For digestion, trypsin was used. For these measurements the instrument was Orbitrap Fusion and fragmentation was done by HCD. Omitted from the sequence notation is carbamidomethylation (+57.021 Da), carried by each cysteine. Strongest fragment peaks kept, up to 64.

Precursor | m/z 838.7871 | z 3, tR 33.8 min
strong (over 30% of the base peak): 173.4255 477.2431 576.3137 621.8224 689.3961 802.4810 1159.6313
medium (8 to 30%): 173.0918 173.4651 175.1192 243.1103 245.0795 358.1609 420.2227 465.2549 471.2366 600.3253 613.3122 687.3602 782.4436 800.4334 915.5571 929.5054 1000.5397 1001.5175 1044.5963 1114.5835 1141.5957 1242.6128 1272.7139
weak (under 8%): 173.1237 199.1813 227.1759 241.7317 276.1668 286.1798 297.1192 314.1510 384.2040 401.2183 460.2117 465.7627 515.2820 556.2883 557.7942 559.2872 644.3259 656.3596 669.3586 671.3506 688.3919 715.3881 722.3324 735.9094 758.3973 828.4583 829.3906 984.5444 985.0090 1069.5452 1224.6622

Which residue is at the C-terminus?
R, that is, arginine.

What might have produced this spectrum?
TALKDASLEANQIDEILLVGGSTR
Estimated confidence: near certain
Other candidates: n/a

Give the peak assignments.
y5 (477.2431), y8 (802.4810), y11 (1159.6313), y6 (576.3137), y7 (689.3961), b12^2 (621.8224), y4 (420.2227), y10 (1044.5963), b9 (929.5054), y12 (1272.7139), y9 (915.5571), b10 (1000.5397), b2 (173.0918), int DE (245.0795), int IDE (358.1609), b7 (687.3602), b9^2 (465.2549), b12 (1242.6128), b12-NH3^2 (613.3122), y1 (175.1192), b6 (600.3253), b8-H2O (782.4436), b11 (1114.5835), int NQ (243.1103), int IL (227.1759), y5-NH3 (460.2117), y19-NH3^2 (985.0090), b7-H2O (669.3586), b11^2 (557.7942), int IL-CO (199.1813), y6-NH3 (559.2872), y2 (276.1668), b3 (286.1798)

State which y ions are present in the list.
y1, y2, y4, y5, y6, y7, y8, y9, y10, y11 and y12.

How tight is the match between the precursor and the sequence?
Theory gives m/z 838.7852; the error is then +2.3 ppm.

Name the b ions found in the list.
b2, b3, b6, b7, b9, b10, b11 and b12.

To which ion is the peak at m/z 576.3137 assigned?
The ion observed at m/z 576.3137 is y6. It represents the last 6 residues (VGGSTR), charge 1+.